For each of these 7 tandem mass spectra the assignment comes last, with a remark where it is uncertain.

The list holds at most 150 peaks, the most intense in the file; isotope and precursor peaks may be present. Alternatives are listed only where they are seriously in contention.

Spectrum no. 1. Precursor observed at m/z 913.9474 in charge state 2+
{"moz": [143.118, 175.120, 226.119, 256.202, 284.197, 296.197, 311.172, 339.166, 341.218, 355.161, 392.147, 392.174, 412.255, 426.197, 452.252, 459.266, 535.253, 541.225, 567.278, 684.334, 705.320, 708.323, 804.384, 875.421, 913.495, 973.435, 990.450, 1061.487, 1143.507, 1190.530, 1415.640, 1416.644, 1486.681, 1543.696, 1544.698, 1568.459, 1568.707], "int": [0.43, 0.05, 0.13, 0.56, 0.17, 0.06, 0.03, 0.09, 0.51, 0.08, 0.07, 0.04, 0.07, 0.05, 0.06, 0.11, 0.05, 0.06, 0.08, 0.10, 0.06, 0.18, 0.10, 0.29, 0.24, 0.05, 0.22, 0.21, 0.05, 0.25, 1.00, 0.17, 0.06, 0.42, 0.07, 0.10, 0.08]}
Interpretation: [+57.0215]-LLGAPQEADASEEGVQR 65%
Peaks accounted for:
mz,ion
143.118,a1
175.120,y1
226.119,PQ internal
256.202,a2
284.197,b2
341.218,b3
355.161,PQE internal
412.255,b4
426.197,APQE internal
459.266,y4
541.225,PQEAD internal
708.323,y13^2+
804.384,y7
875.421,y8
990.450,y9
1061.487,y10
1190.530,y11
1415.640,y13
1416.644,y13 isotope
1486.681,y14
1543.696,y15
1544.698,y15 isotope

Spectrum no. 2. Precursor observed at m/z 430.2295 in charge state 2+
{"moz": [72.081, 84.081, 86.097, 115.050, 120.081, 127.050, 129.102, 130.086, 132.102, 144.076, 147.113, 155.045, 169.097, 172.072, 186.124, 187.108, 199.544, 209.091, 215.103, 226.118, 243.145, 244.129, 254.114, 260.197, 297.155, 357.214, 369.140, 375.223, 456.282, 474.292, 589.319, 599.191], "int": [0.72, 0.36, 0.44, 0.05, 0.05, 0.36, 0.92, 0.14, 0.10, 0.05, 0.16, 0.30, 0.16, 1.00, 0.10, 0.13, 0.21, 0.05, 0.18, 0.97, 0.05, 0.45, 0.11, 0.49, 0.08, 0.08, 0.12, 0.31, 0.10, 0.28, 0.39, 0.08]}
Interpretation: GNVDVDKL 99%
Formula: C36H62N10O14; Monoisotopic mass: 858.4447 Da; Precursor mass error: -0.3 ppm; Cleavages seen: 6 of 7; Organism: Rattus norvegicus
Peaks accounted for:
mz,ion
72.081,immonium V
84.081,immonium K-NH3
86.097,immonium L/I
132.102,y1
144.076,a2
155.045,b2-NH3
172.072,b2
187.108,VD-CO internal
215.103,VD internal
243.145,a3
244.129,DK internal
254.114,b3-NH3
260.197,y2
357.214,y3-H2O
369.140,b4-NH3
375.223,y3
456.282,y4-H2O
474.292,y4
589.319,y5

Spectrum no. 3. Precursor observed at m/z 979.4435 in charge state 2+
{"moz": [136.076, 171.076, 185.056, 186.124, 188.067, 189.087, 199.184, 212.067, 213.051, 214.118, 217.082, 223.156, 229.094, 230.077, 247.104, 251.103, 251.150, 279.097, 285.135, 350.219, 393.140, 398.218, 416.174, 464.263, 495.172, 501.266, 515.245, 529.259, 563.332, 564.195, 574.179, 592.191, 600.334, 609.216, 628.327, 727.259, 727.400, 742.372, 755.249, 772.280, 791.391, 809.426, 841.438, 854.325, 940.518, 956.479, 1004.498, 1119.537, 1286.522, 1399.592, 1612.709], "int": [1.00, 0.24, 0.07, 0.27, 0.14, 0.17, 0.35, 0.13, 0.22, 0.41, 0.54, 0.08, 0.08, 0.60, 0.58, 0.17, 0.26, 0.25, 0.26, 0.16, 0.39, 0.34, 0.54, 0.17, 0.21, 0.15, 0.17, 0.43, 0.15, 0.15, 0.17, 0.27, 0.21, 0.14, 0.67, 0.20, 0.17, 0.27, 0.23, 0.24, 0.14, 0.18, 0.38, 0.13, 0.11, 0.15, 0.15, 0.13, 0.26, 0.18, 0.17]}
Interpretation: TDYDNYVMFHLVNVNN 99%
Formula: C87H124N22O28S; Monoisotopic mass: 1956.8676 Da; Precursor mass error: +2.5 ppm; Cleavages seen: 9 of 15; Organism: Rattus norvegicus
Peaks accounted for:
mz,ion
136.076,immonium Y
189.087,a2
217.082,b2
229.094,y2-H2O
230.077,y2-NH3
247.104,y2
350.219,HLV internal
393.140,YDN internal
398.218,FHL internal
416.174,MFH internal
464.263,HLVN internal
495.172,b4
515.245,VMFH internal
529.259,MFHL internal
592.191,b5-NH3
609.216,b5
755.249,b6-NH3
772.280,b6
809.426,y7
854.325,b7-NH3
1286.522,b10
1399.592,b11
1612.709,b13

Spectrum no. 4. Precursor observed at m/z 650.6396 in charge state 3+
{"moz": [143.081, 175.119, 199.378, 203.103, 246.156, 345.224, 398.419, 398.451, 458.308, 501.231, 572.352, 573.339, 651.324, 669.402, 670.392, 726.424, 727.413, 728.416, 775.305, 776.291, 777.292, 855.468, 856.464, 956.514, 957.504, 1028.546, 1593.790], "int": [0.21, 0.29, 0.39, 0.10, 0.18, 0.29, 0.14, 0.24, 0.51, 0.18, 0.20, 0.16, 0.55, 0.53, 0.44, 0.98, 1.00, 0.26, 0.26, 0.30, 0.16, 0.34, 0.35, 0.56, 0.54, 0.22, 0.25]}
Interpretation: AADKDNC[+57.0215]FATEGPN[+0.9840]LVAR 90%
Formula: C81H128N24O30S; Monoisotopic mass: 1948.8949 Da; Precursor mass error: +1.1 ppm; Cleavages seen: 13 of 17; Organism: Rattus norvegicus
Peaks accounted for:
mz,ion
143.081,b2
175.119,y1
246.156,y2
345.224,y3
458.308,y4
501.231,b5
573.339,y5
670.392,y6
727.413,y7
728.416,y7 isotope
775.305,b7
856.464,y8
957.504,y9
1028.546,y10

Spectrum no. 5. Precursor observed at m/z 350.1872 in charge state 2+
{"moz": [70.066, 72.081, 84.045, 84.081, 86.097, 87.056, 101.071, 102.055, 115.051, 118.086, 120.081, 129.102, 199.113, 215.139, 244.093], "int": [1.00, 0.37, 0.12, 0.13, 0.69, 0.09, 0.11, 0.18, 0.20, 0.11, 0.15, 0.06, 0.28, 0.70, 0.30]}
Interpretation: GGEIQPV 90%
Formula: C30H50N8O11; Monoisotopic mass: 698.3599 Da; Precursor mass error: -0.1 ppm; Cleavages seen: 4 of 6; Organism: Rattus norvegicus
Peaks accounted for:
mz,ion
70.066,immonium P
72.081,immonium V
84.045,immonium E-H2O
86.097,immonium L/I
87.056,a2
101.071,immonium Q
102.055,immonium E
115.051,b2
118.086,y1
215.139,y2
244.093,b3

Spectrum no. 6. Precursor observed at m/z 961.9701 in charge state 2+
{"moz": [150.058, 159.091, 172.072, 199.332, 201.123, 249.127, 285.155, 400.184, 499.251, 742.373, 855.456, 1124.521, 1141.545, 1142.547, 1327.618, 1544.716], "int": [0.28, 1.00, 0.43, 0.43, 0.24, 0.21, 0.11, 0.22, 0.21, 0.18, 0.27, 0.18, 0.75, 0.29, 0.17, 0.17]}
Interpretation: GNLDVDKLNGDWFSIVM 99%
Formula: C86H131N21O27S; Monoisotopic mass: 1921.9244 Da; Precursor mass error: +0.6 ppm; Cleavages seen: 10 of 16
Peaks accounted for:
mz,ion
150.058,y1
159.091,immonium W
172.072,b2
201.123,SI internal
249.127,y2
285.155,b3
400.184,b4
499.251,b5
742.373,b7
855.456,b8
1124.521,b11-NH3
1141.545,b11
1142.547,b11 isotope
1327.618,b12

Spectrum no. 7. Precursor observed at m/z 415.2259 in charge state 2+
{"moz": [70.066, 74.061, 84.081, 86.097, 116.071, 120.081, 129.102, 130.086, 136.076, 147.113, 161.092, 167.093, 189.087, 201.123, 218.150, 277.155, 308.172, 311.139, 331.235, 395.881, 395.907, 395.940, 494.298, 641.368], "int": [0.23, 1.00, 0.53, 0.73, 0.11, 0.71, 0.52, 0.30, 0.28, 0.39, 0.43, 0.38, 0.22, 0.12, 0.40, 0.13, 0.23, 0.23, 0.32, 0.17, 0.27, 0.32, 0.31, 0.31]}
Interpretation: TSFYLAK 99%
Formula: C40H60N8O11; Monoisotopic mass: 828.4382 Da; Precursor mass error: -1.1 ppm; Cleavages seen: 5 of 6; Organism: Rattus norvegicus
Peaks accounted for:
mz,ion
74.061,a1
84.081,immonium K-NH3
86.097,immonium L/I
120.081,immonium F
129.102,y1-H2O
130.086,y1-NH3
136.076,immonium Y
147.113,y1
161.092,a2
189.087,b2
201.123,y2-NH3
218.150,y2
277.155,YL internal
311.139,FY internal
331.235,y3
494.298,y4
641.368,y5

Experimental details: The specimen is from Rattus norvegicus. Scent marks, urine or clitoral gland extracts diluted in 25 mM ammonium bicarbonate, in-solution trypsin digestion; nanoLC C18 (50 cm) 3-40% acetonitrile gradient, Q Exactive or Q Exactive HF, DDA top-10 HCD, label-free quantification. The digesting enzyme was trypsin.